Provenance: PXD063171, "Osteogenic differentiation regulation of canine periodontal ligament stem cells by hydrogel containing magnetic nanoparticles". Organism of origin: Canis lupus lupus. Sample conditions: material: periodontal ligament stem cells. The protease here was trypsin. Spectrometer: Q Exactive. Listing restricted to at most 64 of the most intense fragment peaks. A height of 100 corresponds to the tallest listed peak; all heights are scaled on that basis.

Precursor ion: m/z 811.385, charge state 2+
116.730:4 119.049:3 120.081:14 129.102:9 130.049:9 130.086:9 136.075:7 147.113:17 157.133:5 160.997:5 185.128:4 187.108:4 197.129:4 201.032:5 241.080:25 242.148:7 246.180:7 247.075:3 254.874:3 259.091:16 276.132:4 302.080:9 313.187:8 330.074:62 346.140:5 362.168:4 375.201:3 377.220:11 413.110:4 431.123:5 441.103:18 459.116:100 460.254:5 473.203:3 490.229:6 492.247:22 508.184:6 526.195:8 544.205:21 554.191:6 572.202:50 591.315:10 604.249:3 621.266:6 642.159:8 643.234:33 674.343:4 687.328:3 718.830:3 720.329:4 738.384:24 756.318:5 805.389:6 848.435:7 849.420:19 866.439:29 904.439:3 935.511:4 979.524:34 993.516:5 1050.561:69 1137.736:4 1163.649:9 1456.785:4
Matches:
- C[Pyro-carbamidomethyl]GEEIAIQFVDMVK [75%]
Matched peaks: 459.116 -> b4 | 1050.561 -> y9 | 330.074 -> b3 | 572.202 -> b5 | 979.524 -> y8 | 643.234 -> b6 | 866.439 -> y7 | 241.080 -> internal-EE-H2O | 738.384 -> y6 | 492.247 -> y4 | 544.205 -> a5 | 849.420 -> y7-NH3 | 441.103 -> b4-H2O | 147.113 -> y1 | 259.091 -> internal-EE | 120.081 -> imm. F | 377.220 -> y3 | 591.315 -> y5 | 129.102 -> y1-H2O | 1163.649 -> y10 | 130.086 -> y1-NH3 | 302.080 -> a3 | 313.187 -> internal-AIQ | 242.148 -> internal-IQ | 246.180 -> y2 | 848.435 -> y7-H2O | 490.229 -> internal-QFVD | 554.191 -> b5-H2O | 346.140 -> internal-VDM | 157.133 -> internal-IA-CO | 201.032 -> b2 | 460.254 -> internal-AIQF | 756.318 -> b7 | 431.123 -> a4 | 362.168 -> internal-FVD | 185.128 -> internal-IA | 276.132 -> internal-QF | 375.201 -> internal-QFV | 247.075 -> internal-DM